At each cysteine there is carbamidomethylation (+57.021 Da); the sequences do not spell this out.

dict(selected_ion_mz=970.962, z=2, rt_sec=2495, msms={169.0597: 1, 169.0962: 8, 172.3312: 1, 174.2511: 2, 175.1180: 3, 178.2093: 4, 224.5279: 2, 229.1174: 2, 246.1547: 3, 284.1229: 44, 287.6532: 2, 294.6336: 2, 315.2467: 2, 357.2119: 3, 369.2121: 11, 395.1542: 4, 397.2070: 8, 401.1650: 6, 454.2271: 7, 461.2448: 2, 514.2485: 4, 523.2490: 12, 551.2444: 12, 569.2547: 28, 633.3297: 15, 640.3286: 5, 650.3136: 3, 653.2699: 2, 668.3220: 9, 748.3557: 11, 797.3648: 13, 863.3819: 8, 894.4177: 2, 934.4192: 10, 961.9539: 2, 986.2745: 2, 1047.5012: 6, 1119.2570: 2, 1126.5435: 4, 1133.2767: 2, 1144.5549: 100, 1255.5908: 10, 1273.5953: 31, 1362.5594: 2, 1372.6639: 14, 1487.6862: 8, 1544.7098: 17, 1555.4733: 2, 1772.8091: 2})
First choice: PADLGDVEPLADDTASQAR
Match probability: 99%
Calculated monoisotopic mass: 1939.9123 Da
Explained intensity: 89%
Cleavages seen: 15 of 18
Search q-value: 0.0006
From protein: Uncharacterized protein (MSMEI_5730, I7GFU6)
Protein's organism: Mycolicibacterium smegmatis
Precursor neutral mass: 1939.909 Da
Residues the ladder does not order: P1-A2, T14-A15, S16-Q17
Peak identities: y1 (175.1180) | y2 (246.1547) | y4 (461.2448) | y6 (633.3297) | y7 (748.3557) | y8 (863.3819) | y9 (934.4192) | y10 (1047.5012) | y11 (1144.5549) | y12 (1273.5953) | y13 (1372.6639) | y14 (1487.6862) | y15 (1544.7098) | y17 (1772.8091) | b2 (169.0962) | b3 (284.1229) | b4 (397.2070) | b5 (454.2271) | b6 (569.2547) | b7 (668.3220) | b8 (797.3648) | b9 (894.4177) | y11-H2O (1126.5435) | y12-H2O (1255.5908) | b6-H2O (551.2444) | b7-H2O (650.3136) | a4 (369.2121) | a7 (640.3286) | p-H2O²⁺ (961.9539) | internal DL (229.1174) | internal DLGD (401.1650)

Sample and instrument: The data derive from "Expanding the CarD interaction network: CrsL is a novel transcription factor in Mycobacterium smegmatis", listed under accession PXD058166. The analysed material came from Mycolicibacterium smegmatis. Anti-FLAG M2 resin immunoprecipitation from lysates, elution with 3x FLAG peptide, tryptic digestion; nanoLC on Acclaim PepMap100 50 cm column coupled to Orbitrap Fusion Lumos, label-free. Sample details: material: cells; genotype: CarD-FLAG; treatment: anhydrotetracycline induction; dose: 1 ng/mL anhydrotetracycline; time: exponential phase (6 h); medium: Middlebrook 7H9 with 0.2% glycerol and 0.05% Tween 80; extract: anti-FLAG immunoprecipitation eluate. The proteins had been digested by trypsin. Instrument: Orbitrap Fusion Lumos (fragmentation by HCD).